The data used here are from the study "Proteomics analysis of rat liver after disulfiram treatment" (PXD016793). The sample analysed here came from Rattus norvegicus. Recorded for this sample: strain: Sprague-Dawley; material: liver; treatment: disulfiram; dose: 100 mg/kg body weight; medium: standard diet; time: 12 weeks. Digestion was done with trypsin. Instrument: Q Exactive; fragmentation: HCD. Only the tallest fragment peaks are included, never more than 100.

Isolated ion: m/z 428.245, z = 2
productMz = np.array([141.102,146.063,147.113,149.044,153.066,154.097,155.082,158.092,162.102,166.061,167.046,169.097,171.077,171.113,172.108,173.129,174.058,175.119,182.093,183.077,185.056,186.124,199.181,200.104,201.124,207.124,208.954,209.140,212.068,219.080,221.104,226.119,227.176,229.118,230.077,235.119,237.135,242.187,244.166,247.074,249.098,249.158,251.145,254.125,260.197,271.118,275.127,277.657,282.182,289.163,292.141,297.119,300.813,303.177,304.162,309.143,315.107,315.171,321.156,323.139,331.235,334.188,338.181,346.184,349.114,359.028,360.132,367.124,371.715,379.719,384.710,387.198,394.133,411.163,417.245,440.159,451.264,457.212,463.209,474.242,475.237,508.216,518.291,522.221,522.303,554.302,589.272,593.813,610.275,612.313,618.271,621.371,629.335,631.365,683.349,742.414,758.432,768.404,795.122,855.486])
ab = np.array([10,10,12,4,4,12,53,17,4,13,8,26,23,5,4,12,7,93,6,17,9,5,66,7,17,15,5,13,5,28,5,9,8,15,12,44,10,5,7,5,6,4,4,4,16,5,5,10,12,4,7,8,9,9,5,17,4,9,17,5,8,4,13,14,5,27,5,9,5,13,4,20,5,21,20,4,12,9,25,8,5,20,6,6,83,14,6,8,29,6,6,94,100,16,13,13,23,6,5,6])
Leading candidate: PHVALYR - firm
Mods: none; Calculated mass: 854.4763 Da; Protein: Hypoxia up-regulated protein 1 (Hyou1, Q63617); Location: 111-117; Organism: Rattus norvegicus; Termini: one end was not made by the enzyme; Residues the ladder does not order: none
Marked peaks: 175.119 [y_1 +R] | 338.181 [y_2 +Y] | 451.264 [y_3 +L] | 522.303 [y_4 +A] | 621.371 [y_5 +V] | 758.432 [y_6 +H] | 379.719 [y_6 2+] | 235.119 [b_2 +PH] | 334.188 [b_3 +V] | 158.092 [y_1-NH3] | 321.156 [y_2-NH3] | 207.124 [a_2] | 855.486 [precursor]